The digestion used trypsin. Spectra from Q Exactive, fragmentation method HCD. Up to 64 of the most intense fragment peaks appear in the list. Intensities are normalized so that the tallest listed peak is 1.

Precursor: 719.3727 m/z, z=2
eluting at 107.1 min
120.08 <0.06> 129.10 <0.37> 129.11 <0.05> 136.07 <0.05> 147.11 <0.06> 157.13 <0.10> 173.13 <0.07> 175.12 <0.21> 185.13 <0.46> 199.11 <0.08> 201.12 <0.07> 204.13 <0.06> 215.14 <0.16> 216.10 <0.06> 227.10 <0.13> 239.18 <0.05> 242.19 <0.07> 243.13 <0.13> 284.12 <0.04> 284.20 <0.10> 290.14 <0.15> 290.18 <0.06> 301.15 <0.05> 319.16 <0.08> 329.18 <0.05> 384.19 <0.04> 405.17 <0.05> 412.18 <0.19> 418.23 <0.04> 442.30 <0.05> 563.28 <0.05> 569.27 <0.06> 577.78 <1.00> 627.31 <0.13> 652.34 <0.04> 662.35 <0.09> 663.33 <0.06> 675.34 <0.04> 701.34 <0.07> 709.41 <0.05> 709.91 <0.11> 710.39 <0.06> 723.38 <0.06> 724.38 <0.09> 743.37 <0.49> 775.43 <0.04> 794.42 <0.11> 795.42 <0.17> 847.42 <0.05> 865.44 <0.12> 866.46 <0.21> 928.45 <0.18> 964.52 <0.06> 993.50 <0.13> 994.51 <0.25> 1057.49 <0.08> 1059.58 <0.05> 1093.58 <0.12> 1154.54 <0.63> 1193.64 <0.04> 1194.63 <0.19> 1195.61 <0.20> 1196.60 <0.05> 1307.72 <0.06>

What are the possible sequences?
{"LAVPEGQPQIDDR": 0.99}

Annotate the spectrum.
a2 = 157.13 | y1 = 175.12 | b2 = 185.13 | internal PE-CO = 199.11 | internal PE = 227.10 | internal PEG = 284.12 | b3 = 284.20 | y2 = 290.14 | internal PEGQ = 412.18 | y10-NH3^2+ = 569.27 | y10^2+ = 577.78 | y11^2+ = 627.31 | y6 = 743.37 | y8 = 928.45 | y9 = 1057.49 | y10 = 1154.54
Further peaks fit a co-eluting peptide: KLTVQAAAFTASAR (2+, m/z 717.91): b2 = 242.19 | b4 = 442.30 | y6 = 652.34 | y7 = 723.38 | y8 = 794.42